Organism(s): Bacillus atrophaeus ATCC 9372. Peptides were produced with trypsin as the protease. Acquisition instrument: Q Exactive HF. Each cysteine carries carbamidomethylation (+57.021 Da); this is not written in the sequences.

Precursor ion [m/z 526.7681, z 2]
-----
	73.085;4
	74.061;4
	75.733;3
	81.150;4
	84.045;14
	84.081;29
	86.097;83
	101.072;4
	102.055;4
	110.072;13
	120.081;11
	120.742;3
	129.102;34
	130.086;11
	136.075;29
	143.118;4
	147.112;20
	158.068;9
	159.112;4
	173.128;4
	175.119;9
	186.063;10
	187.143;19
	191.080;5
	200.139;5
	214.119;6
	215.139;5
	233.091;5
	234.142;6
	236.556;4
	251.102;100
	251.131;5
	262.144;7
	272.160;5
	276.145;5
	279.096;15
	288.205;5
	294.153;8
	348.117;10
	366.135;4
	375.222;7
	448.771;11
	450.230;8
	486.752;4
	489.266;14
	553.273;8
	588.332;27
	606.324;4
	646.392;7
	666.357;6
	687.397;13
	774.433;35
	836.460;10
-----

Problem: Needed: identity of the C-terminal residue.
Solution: The residue is lysine (K).

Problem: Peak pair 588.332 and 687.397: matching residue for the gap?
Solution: Delta = 99.065; match: valine (V) (residue mass 99.068).

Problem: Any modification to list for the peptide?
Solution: None.

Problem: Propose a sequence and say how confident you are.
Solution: {"DYSVVNLDK": "99%"}

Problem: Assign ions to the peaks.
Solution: 84.081 -> Imm-K-NH3; 86.097 -> Imm-L/I; 129.102 -> y1-H2O; 130.086 -> y1-NH3; 136.075 -> Imm-Y; 147.112 -> y1; 214.119 -> int VN; 251.102 -> a2; 279.096 -> b2; 348.117 -> b3-H2O; 375.222 -> y3; 489.266 -> y4; 588.332 -> y5; 687.397 -> y6; 774.433 -> y7
Probable second peptide in the scan: TLGLIYSQR, charge 2, m/z 525.80; its peaks: 175.119 -> y1; 215.139 -> b2; 272.160 -> b3; 553.273 -> y4; 666.357 -> y5; 836.460 -> y7